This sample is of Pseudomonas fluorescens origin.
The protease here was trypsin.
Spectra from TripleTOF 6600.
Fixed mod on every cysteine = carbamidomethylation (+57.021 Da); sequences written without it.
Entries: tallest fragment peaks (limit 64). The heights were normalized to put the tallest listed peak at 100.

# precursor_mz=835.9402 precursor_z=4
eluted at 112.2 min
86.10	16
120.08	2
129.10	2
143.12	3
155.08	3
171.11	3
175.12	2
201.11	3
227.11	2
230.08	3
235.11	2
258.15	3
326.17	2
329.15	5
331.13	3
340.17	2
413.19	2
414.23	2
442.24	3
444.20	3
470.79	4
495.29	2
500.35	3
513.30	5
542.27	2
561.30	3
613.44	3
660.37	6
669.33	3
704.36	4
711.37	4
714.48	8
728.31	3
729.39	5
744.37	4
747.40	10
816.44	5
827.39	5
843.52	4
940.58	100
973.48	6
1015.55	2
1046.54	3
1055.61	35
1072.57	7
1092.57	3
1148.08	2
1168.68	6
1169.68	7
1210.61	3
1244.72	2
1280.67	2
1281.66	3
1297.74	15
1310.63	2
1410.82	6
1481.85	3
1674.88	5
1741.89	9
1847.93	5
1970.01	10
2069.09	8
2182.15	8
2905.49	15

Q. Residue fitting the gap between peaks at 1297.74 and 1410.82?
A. The gap amounts to 113.08; the matching residue is leucine or isoleucine (L/I) at residue mass 113.08.

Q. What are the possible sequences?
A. AVVTAAFSPEVLDEGANSTAIELDPETIIVLR, secure, 99%

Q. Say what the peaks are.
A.
175.12 y1
500.35 y4
613.44 y5
714.48 y6
843.52 y7
940.58 y8
470.79 y8^2
1055.61 y9
1168.68 y10
1297.74 y11
1410.82 y12
1481.85 y13
171.11 b2
513.30 b6
660.37 b7
747.40 b8
973.48 b10
1072.57 b11
495.29 b6-H2O
729.39 b8-H2O
143.12 a2
235.11 internal FS
326.17 internal PEV
86.10 Imm-L/I
120.08 Imm-F
1169.68 y10+i

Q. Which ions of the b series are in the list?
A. b2, b6, b7, b8, b10 and b11.